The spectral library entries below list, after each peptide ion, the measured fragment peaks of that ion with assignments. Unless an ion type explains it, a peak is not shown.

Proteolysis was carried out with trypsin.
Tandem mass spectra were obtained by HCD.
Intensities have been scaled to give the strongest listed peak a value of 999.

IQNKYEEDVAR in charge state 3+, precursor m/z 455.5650
136.075 / 507 <imm(Y)>; 175.119 / 956 <y(1)>; 242.150 / 236 <b(2)>; 246.156 / 208 <y(2)>
345.226 / 360 <y(3)>; 505.250 / 249 <y(8)^2+>; 589.296 / 525 <y(5)>; 617.300 / 482 <y(10)-H2O^2+>
617.794 / 825 <y(10)-NH3^2+>; 718.338 / 778 <y(6)>; 881.398 / 999 <y(7)>
Certainty: very high

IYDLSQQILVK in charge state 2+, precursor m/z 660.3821
129.102 / 303 <y(1)-H2O>; 136.075 / 837 <imm(Y)>; 147.112 / 382 <y(1)>; 246.181 / 173 <y(2)>
249.159 / 976 <a(2)>; 277.155 / 349 <b(2)>; 329.181 / 278 <int(LSQ)>; 392.183 / 511 <b(3)>
815.497 / 671 <y(7)>; 928.580 / 269 <y(8)>; 1043.605 / 999 <y(9)>; 1206.667 / 266 <y(10)>
Certainty: very high

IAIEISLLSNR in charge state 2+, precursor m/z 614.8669
86.096 / 906 <imm(L/I)>; 175.119 / 354 <y(1)>; 185.129 / 625 <b(2)>; 489.277 / 422 <y(4)>
689.394 / 999 <y(6)>; 802.478 / 852 <y(7)>; 931.521 / 871 <y(8)>; 1044.612 / 350 <y(9)>
Certainty: very high

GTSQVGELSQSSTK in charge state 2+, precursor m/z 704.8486
129.102 / 130 <y(1)-H2O>; 147.112 / 259 <y(1)>; 356.158 / 133 <b(4)-H2O>; 422.224 / 132 <y(4)>
637.317 / 202 <y(6)>; 750.397 / 202 <y(7)>; 879.442 / 150 <y(8)>; 936.465 / 999 <y(9)>
1035.530 / 452 <y(10)>
Certainty: very high

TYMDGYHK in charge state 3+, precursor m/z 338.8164
84.080 / 166 <imm(K-NH3)>; 104.052 / 269 <imm(M)>; 110.071 / 461 <imm(H)>; 129.102 / 233 <y(1)-H2O>
130.086 / 142 <y(1)-NH3>; 136.075 / 999 <imm(Y)>; 147.112 / 265 <y(1)>; 237.123 / 565 <a(2)>
266.161 / 214 <y(2)-H2O>; 284.171 / 305 <y(2)>; 301.129 / 68 <int(YH)>; 473.179 / 88 <int(DGYH)>
504.257 / 169 <y(4)>; 601.274 / 64 <y(5)-H2O>; 619.283 / 277 <y(5)>; 750.327 / 70 <y(6)>
Certainty: very high